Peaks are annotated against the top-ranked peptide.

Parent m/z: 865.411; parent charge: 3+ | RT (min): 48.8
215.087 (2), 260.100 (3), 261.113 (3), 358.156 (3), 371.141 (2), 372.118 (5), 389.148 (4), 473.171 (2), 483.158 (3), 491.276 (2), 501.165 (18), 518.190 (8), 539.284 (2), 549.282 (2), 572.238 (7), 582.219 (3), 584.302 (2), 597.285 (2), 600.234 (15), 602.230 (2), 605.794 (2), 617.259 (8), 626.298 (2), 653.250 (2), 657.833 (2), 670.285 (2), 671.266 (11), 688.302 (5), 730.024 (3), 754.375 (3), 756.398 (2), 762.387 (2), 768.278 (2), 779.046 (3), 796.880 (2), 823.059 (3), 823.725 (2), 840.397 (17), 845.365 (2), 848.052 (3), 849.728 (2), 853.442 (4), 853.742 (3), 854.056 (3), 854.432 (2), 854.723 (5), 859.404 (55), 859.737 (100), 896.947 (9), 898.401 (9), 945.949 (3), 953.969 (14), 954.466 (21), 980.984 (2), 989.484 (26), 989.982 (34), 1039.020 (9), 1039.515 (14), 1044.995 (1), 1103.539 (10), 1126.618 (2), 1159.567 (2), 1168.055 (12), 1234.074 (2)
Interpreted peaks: 539.284 is y5+; 754.375 is y7+ +QS; 853.442 is y8+ +V; 491.276 is y9++ +K; 584.302 is y11++ +AD; 657.833 is y12++ +F; 796.880 is y14++ +DY; 840.397 is y15++ +S; 896.947 is y16++ +I; 953.969 is y17++ +N; 989.484 is y18++ +A; 1039.020 is y19++ +V; 1103.539 is y20++ +E; 1168.055 is y21++ +E; 779.046 is y21+++; 389.148 is b3+ +QME; 518.190 is b4+ +E; 617.259 is b5+ +V; 688.302 is b6+ +A; 980.984 is y18-NH3++; 1159.567 is y21-NH3++; 371.141 is b3-H2O+; 372.118 is b3-NH3+; 501.165 is b4-NH3+; 600.234 is b5-NH3+; 670.285 is b6-H2O+; 671.266 is b6-NH3+; 898.401 is b8-NH3+; 859.404 is precursor-H2O+++; 859.737 is precursor-NH3+++; 954.466 is y17++ isotope; 989.982 is y18++ isotope; 1039.515 is y19++ isotope
ID: QMEEVANISDYFADKVQSASYAK [very strong]
Modified residues: none; Calculated monoisotopic mass: 2593.2006 Da; Matched intensity: 85%; Cleavages seen: 14 of 22; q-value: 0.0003; Order not fixed by the main ion series: Q1-M2, D10-Y11, A13-D14, Q17-S18, A19-K23

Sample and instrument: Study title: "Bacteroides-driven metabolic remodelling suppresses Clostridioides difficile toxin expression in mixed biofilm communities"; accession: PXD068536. The sample analysed here came from Phocaeicola dorei CL02T00C15. Experimental condition: strain: CL02T00C15; medium: SAB+ broth. The peptides come from proteins digested with trypsin. Instrument for these spectra: timsTOF Pro.